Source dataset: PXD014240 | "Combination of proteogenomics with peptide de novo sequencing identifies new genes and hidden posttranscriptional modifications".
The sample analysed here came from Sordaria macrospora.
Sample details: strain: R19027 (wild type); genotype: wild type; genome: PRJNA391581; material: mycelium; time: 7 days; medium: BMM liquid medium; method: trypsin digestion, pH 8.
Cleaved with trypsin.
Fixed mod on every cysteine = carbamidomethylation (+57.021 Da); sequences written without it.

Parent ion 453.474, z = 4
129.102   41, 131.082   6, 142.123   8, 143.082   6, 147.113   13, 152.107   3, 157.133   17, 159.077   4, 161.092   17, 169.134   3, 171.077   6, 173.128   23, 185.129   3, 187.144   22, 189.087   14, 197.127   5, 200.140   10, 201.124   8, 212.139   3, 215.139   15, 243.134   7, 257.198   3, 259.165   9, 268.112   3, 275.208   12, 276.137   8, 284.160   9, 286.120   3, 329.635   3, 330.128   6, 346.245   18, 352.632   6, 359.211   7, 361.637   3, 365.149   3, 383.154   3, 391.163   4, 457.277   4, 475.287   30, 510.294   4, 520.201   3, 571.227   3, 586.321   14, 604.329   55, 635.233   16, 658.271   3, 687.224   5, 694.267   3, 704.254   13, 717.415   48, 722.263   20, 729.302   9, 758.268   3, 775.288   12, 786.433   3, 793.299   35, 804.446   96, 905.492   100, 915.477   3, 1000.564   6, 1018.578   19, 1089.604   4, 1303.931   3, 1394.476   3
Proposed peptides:
#1 M(ox)KDEDSALTSLEEAKK	99%
Modifications: oxidation on M1
Elemental formula: C74H127N19O31S
Calculated monoisotopic mass: 1809.8666 Da
Matched intensity: 91%
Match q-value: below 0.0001
Protein match: peptidylprolyl isomerase (SMACR_06278, A0A8S9A301)
Taxon: Sordaria macrospora
Neutral mass: 1809.867 Da
Order taken from the database: M1-K2
Annotated peaks: 129.102 -> y1-H2O; 131.082 -> internal SA-CO; 147.113 -> y1; 157.133 -> internal AL-CO; 159.077 -> internal SA; 161.092 -> internal TS-CO; 171.077 -> internal TS-H2O; 173.128 -> internal SL-CO; 185.129 -> internal AL; 187.144 -> internal LT-CO; 189.087 -> internal TS; 197.127 -> internal LT-H2O; 200.140 -> internal AK; 201.124 -> internal SL; 212.139 -> b2-CH4SO; 215.139 -> internal LT; 243.134 -> internal LE; 257.198 -> y2-H2O; 275.208 -> y2; 276.137 -> b2; 330.128 -> internal EEA; 346.245 -> y3; 352.632 -> b6-H2O++; 359.211 -> y6++; 361.637 -> b6++; 391.163 -> b3; 457.277 -> y4-H2O; 475.287 -> y4; 520.201 -> b4; 586.321 -> y5-H2O; 604.329 -> y5; 635.233 -> b5; 658.271 -> b6-CH4SO; 694.267 -> a6; 704.254 -> b6-H2O; 717.415 -> y6; 722.263 -> b6; 729.302 -> b7-CH4SO; 775.288 -> b7-H2O; 786.433 -> y7-H2O; 793.299 -> b7; 804.446 -> y7; 905.492 -> y8; 1000.564 -> y9-H2O; 1018.578 -> y9; 1089.604 -> y10